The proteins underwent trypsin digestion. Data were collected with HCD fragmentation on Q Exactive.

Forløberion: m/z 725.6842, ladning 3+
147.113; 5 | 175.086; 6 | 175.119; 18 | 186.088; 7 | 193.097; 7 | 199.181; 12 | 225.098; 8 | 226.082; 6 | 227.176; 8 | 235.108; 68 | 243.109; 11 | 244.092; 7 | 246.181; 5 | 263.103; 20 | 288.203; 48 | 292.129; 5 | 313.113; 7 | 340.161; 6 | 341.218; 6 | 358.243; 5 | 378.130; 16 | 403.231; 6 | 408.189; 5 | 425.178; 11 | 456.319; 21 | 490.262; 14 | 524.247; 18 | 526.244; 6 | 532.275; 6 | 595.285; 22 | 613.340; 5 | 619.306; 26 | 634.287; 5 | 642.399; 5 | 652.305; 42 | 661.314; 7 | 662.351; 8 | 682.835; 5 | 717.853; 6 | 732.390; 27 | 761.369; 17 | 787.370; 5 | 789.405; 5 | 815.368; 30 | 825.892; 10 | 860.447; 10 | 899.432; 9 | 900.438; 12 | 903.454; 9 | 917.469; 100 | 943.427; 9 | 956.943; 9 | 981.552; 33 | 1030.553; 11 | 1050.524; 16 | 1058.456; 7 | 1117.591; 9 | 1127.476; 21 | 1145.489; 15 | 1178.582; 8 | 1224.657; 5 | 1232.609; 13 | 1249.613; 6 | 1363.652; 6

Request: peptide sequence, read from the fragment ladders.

The precursor ion at m/z 725.6842 carries charge 3+, so its neutral mass is 2174.031 Da.

Take water plus a proton (19.018) as the start and read the y series from the C-terminus:
y1 175.119: +156.101 = R
y2 288.203: +113.084 = L/I
y3 403.231: +115.028 = D
y4 490.262: +87.031 = S
y5 619.306: +129.044 = E
y6 732.390: +113.084 = L/I
y7 860.447: +128.057 = Q
y8 917.469: +57.022 = G
y9 1030.553: +113.084 = L/I
y10 1117.591: +87.038 = S
y11 1232.609: +115.018 = D
Beyond the last y ion, up to the whole peptide (MH+): 942.43 = an unassigned stretch

b series read N-terminus first; origin at a proton (1.007):
b2 225.098: +224.091 = a gap consistent with H + S
b4 425.178: +200.080 = a gap consistent with A + E, or C + P
b5 524.247: +99.069 = V
b6 595.285: +71.038 = A
b7 652.305: +57.020 = G
b8 815.368: +163.063 = Y
b9 943.427: +128.059 = Q
b10 1058.456: +115.029 = D
b11 1145.489: +87.033 = S

So far the sequence reads [224.091 Da][200.080 Da]VAGYQDSLGQLESDLR, with masses in place of the unread parts. I and L are not distinguished.

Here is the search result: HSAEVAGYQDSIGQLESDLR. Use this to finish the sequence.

224.091: HS, 224.091 by calculation
200.080: AE, 200.080 by calculation
Calculated mass 2174.024 Da; observed 2174.031 Da.

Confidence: 0.99
Fragment matches: 175.12: y1; 288.20: y2; 403.23: y3; 490.26: y4; 619.31: y5; 732.39: y6; 860.45: y7; 917.47: y8; 1030.55: y9; 1117.59: y10; 1232.61: y11; 225.10: b2; 425.18: b4; 524.25: b5; 595.29: b6; 652.31: b7; 815.37: b8; 408.19: b8^2; 943.43: b9; 1058.46: b10; 1145.49: b11; 900.44: y8-NH3; 1127.48: b11-H2O; 787.37: a8; 186.09: internal GQ; 244.09: internal QD; 292.13: internal YQ